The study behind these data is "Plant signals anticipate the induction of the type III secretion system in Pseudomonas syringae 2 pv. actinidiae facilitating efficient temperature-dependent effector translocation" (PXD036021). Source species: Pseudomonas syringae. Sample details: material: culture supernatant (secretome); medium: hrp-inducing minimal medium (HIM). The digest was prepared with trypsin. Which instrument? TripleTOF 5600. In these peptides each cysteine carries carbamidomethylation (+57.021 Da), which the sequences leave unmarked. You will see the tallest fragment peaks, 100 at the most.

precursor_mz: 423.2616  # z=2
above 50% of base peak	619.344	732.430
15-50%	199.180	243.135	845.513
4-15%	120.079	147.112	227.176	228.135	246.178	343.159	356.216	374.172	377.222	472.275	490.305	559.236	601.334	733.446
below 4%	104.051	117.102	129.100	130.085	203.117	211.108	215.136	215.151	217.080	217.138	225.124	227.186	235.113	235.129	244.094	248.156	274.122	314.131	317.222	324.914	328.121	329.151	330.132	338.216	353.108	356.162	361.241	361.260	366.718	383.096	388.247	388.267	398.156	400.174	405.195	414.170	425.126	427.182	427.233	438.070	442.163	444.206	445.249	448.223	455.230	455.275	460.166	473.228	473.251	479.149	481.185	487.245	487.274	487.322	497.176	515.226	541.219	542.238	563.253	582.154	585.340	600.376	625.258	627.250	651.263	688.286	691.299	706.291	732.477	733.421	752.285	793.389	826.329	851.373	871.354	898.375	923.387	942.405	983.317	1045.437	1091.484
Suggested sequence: IIELMVK, 0.99
Modified residues: none; Chemical formula: C39H72N8O10S; Monoisotopic mass: 844.5092 Da; Explained intensity: 66%; Backbone bonds with an ion: 6 of 6
Fragment ions: {"y5": 619.34, "y6": 732.43, "a2": 199.18, "p": 845.51, "int(IE)": 243.14, "int(ELM)": 374.17, "b2": 227.18, "y4": 490.31, "y5-H2O": 601.33, "b3": 356.22, "y3": 377.22, "y2": 246.18, "y1": 147.11, "int(ELM-H2O)": 356.16, "int(IE-CO)": 215.14, "y1-H2O": 129.10, "M immonium": 104.05, "y1-NH3": 130.09, "int(IE-H2O)": 225.12, "y6²⁺": 366.72}